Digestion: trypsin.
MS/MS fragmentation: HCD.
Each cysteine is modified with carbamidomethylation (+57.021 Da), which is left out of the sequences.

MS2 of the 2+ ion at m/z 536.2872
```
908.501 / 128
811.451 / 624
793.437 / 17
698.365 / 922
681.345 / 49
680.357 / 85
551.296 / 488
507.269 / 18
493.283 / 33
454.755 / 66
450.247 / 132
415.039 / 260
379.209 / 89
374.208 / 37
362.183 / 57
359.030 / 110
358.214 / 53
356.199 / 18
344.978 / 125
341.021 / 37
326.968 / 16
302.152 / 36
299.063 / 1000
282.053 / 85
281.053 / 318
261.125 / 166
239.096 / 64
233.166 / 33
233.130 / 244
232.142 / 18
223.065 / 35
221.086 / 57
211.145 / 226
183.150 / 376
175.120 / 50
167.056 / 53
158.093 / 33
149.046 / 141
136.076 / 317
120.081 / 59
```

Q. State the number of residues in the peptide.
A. Number of residues: 9.

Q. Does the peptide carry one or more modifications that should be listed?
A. No reportable modification.

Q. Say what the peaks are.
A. {"175.120": "y1+", "232.142": "y2+", "379.209": "y3+", "450.247": "y4+", "551.296": "y5+", "698.365": "y6+", "811.451": "y7+", "908.501": "y8+", "454.755": "y8++", "261.125": "b2+", "374.208": "b3+", "158.093": "y1-NH3+", "362.183": "y3-NH3+", "680.357": "y6-H2O+", "681.345": "y6-NH3+", "793.437": "y7-H2O+", "356.199": "b3-H2O+", "233.130": "a2+", "183.150": "int PL-CO", "211.145": "int PL", "358.214": "int PLF", "120.081": "imm. F", "136.076": "imm. Y"}

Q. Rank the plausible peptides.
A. YPLFTAFGR (prob. 99%)

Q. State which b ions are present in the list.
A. b2 and b3.

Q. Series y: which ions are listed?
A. y1, y2, y3, y4, y5, y6, y7 and y8.